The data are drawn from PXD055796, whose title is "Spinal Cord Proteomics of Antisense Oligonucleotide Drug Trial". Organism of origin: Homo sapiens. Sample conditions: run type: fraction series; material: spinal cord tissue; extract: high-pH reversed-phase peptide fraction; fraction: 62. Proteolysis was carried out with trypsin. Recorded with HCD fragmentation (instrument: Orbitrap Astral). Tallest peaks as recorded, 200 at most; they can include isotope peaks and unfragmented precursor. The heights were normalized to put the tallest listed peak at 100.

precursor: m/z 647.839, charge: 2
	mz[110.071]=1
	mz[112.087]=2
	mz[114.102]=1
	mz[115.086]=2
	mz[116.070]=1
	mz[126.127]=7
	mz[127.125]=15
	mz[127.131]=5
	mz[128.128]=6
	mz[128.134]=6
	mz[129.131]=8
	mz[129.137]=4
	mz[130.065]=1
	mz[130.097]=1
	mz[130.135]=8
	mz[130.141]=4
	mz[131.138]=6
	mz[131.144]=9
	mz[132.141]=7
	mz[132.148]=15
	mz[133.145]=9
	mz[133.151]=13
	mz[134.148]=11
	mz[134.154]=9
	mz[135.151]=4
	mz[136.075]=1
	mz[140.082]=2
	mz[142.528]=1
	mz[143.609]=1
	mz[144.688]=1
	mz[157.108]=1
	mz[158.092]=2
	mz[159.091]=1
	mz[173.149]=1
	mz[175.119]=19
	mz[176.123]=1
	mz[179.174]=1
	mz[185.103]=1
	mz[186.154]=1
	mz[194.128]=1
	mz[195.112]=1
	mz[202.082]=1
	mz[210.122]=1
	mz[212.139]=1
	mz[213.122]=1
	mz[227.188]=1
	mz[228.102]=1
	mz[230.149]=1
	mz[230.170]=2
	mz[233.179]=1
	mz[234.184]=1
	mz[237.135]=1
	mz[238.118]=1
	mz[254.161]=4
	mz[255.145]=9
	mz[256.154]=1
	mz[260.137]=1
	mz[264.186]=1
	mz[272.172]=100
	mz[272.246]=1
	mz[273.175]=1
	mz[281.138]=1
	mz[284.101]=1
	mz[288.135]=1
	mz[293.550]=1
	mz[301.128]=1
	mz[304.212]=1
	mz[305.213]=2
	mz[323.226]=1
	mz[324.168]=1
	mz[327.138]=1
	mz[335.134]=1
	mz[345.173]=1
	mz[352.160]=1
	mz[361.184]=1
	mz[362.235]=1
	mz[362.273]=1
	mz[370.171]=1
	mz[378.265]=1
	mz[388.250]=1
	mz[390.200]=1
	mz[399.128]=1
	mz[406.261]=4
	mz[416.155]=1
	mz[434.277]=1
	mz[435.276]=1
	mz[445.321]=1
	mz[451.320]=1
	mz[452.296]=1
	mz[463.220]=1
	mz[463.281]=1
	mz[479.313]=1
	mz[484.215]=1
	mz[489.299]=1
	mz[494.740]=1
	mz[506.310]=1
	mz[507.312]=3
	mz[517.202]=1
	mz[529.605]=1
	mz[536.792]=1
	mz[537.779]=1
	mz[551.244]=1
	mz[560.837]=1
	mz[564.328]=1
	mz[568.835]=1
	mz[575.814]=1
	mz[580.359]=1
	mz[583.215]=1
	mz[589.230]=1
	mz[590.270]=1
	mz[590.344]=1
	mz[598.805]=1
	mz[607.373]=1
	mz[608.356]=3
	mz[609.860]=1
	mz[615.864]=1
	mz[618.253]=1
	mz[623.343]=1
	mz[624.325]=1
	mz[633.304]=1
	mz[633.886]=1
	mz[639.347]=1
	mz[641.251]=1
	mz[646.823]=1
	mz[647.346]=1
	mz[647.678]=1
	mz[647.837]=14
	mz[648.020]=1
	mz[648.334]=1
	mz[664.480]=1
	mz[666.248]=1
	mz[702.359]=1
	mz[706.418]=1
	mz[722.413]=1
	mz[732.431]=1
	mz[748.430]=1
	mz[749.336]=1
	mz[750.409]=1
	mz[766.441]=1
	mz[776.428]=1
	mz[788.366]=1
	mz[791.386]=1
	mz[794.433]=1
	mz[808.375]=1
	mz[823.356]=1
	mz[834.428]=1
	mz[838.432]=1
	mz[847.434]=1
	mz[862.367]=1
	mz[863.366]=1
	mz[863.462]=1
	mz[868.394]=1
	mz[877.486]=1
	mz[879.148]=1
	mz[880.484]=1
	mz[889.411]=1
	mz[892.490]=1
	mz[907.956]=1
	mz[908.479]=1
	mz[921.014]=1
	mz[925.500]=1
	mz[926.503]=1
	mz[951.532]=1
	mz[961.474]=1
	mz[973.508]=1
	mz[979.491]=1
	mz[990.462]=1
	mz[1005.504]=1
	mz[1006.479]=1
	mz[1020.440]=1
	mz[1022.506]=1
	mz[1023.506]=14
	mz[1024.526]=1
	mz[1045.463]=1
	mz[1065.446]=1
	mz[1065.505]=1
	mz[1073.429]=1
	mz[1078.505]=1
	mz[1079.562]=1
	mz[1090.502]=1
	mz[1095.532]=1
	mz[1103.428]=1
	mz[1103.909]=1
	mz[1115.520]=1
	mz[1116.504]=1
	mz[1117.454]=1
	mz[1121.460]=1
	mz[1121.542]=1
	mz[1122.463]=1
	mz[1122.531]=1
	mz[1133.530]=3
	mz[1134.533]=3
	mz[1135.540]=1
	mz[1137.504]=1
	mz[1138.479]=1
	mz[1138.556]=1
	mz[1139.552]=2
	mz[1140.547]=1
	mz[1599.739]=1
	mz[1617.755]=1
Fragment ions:
175.12,y1 +R
272.17,y2 +P
788.37,y6
889.41,y7 +T
406.26,b1 +[TMTpro]-T
507.31,b2 +T
608.36,b3 +T
794.43,b4 +W
908.48,b5 +N
1023.51,b6 +D
157.11,y1-H2O
158.09,y1-NH3
254.16,y2-H2O
255.15,y2-NH3
370.17,y3-NH3
484.22,y4-NH3
489.30,b2-H2O
590.34,b3-H2O
776.43,b4-H2O
1005.50,b6-H2O
1006.48,b6-NH3
378.27,a1
479.31,a2
580.36,a3
766.44,a4
880.48,a5
647.84,prec^2
260.14,int. TW-CO
288.14,int. TW
301.13,int. WN
416.16,int. WND
517.20,int. TWND
112.09,imm R-NH3
159.09,imm W
305.21,whole tag
126.13,reporter
127.13,reporter
127.13,reporter
128.13,reporter
128.13,reporter
129.13,reporter
129.14,reporter
130.14,reporter
130.14,reporter
131.14,reporter
131.14,reporter
132.14,reporter
132.15,reporter
133.15,reporter
133.15,reporter
134.15,reporter
134.15,reporter
135.15,reporter
176.12,y1 M+1
273.18,y2 M+1
648.33,prec^2 M+1
Candidate: [TMTpro]-TTTWNDPR
Confidence in the match: almost certain
Close rivals: none
Modifications: a TMTpro tag on the N-terminus | Molecular formula: C50[13C]7H88N14[15N]2O18 | Monoisotopic mass: 1293.6638 Da | Bonds covered: 7 of 7 | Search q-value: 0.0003 | Precursor neutral mass: 1293.663 Da